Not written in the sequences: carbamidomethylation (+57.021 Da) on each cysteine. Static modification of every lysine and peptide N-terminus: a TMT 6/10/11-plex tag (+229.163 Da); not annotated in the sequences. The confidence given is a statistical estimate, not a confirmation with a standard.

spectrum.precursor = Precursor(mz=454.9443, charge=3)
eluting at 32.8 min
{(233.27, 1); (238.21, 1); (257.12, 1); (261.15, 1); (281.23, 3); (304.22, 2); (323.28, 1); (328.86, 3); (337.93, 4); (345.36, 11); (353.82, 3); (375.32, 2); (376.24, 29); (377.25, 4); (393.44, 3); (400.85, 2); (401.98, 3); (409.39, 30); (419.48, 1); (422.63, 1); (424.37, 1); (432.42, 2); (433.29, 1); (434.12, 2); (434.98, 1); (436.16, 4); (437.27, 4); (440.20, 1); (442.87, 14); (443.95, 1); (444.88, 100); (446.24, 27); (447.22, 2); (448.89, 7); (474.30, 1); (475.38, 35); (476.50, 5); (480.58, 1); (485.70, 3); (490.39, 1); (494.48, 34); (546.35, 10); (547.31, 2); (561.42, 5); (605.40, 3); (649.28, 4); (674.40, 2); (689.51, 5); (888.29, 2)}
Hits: {"M(ox)LAQQAVK": "near certain, 99%"}
Molecular formula: C54[13C]8H109N13[15N]2O16S
Monoisotopic mass: 1361.8107 Da
Matched intensity: 72%
Cleavages seen: 6 of 7
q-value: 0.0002
Observed mass: 1361.811 Da
Order taken from the database: M1-L2
Peak assignments: y4^2+ = 337.93, b4^2+ = 345.36, y1 = 376.24, y5^2+ = 401.98, b5^2+ = 409.39, y6^2+ = 437.27, b6^2+ = 444.88, y2 = 475.38, y2 isotope = 476.50, b7^2+ = 494.48, y3 = 546.35, y3 isotope = 547.31, b3 = 561.42, y4 = 674.40, b4 = 689.51

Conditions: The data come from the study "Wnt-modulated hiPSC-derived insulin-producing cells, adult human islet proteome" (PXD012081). Taxonomy: Homo sapiens. Sample conditions: run type: fraction series; material: hiPSC-derived pancreatic endocrine cells and adult pancreatic islets (mixed in TMT pool); extract: basic pH reversed-phase peptide fraction. The protein sample was treated with trypsin for digestion. Acquisition details: instrument Orbitrap Fusion, fragmentation CID. Low-resolution MS/MS; allow 0.5 m/z on fragment masses.